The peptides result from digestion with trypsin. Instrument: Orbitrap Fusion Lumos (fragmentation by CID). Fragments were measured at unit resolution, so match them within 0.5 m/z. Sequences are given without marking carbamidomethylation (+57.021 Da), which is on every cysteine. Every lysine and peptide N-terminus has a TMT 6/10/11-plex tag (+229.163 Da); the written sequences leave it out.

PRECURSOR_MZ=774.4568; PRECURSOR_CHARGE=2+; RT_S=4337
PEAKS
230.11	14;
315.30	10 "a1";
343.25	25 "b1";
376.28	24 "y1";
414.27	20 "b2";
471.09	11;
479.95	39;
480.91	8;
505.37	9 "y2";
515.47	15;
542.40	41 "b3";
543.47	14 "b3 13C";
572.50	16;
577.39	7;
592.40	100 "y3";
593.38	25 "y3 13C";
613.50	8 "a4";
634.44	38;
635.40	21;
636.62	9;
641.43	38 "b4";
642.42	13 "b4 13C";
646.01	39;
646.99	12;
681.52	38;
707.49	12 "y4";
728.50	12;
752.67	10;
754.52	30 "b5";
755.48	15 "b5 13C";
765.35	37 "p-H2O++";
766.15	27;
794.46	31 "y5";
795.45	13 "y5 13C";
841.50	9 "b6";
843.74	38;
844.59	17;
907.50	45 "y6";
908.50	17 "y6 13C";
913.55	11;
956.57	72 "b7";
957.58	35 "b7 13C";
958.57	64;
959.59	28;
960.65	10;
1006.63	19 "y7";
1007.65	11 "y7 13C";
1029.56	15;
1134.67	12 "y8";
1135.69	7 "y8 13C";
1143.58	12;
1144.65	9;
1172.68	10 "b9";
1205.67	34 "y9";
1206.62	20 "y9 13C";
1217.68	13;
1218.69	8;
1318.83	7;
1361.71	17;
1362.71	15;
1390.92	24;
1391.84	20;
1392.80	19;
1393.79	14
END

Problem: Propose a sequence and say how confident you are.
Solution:
1. IAQVLSDSEK, 99%

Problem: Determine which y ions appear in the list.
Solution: y1, y2, y3, y4, y5, y6, y7, y8 and y9.

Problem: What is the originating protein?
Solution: Allophycocyanin alpha-B chain (syc1273_d, P11390, Synechococcus sp.), residues 39 to 48.

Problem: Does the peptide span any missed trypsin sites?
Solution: Zero missed sites.